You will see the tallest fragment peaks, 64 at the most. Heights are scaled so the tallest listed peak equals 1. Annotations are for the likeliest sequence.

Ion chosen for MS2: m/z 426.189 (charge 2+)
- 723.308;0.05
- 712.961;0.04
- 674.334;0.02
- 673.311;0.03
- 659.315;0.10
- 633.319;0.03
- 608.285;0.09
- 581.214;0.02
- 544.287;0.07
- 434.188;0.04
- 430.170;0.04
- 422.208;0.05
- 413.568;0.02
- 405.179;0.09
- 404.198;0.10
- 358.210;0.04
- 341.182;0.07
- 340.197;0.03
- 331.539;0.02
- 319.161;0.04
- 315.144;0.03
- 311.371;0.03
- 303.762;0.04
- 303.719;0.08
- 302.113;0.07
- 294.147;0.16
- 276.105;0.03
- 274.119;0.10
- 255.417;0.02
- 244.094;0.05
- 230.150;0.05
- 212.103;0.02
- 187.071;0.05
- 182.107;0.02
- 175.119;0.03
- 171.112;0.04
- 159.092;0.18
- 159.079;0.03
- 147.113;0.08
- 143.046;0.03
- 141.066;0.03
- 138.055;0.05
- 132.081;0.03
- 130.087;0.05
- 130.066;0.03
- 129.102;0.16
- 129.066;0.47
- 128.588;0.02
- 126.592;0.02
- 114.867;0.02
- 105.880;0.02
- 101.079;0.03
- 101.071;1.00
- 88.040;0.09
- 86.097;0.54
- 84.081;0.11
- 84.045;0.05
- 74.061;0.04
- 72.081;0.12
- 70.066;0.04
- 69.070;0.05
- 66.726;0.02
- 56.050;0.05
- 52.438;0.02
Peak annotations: y1+ (147.113); y2+ (294.147); y3+ (422.208); y4+ (608.285); y5+ (723.308); b2+ (129.066); b3+ (244.094); b4+ (430.170); y1-H2O+ (129.102); y1-NH3+ (130.087); y2-CH4SO+ (230.150); y3-CH4SO+ (358.210); y3-H2O+ (404.198); y3-NH3+ (405.179); y4-CH4SO+ (544.287); y5-CH4SO+ (659.315); a2+ (101.071); int AD (187.071); int DW-CO (274.119); int DW (302.113); int WQ (315.144); imm. Q-NH3 (84.045); imm. K-NH3 (84.081); imm. D (88.040); imm. W (159.092)
First choice: GADWQM[+15.9949]K
Confidence: 99%
Mods: oxidation on M6 | Chemical formula: C36H54N10O12S | Matched intensity: 64% | Bond coverage: 5 of 6 | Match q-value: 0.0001 | Source protein: Trigger factor (tig, A0A3F3GZ32) | Order not shown by the fragments: G1-A2

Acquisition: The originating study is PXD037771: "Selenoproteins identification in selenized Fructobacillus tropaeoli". Taxonomy: Fructobacillus tropaeoli. Cell-free extract separated by SEC (Superdex 200) with ICP-MS detection of Se; main peak collected, reduced (DTT), alkylated (iodoacetamide), trypsin digested on filter; nanoLC C18 90 min gradient, Q Exactive HF MS/MS. Sample conditions: strain: CRL 2034; material: cell-free extract; medium: MRSf; time: 24 h growth; extract: size-exclusion chromatography selenium peak fraction, trypsin digest. Protease used: trypsin. Spectra from Q Exactive HF, fragmentation method HCD.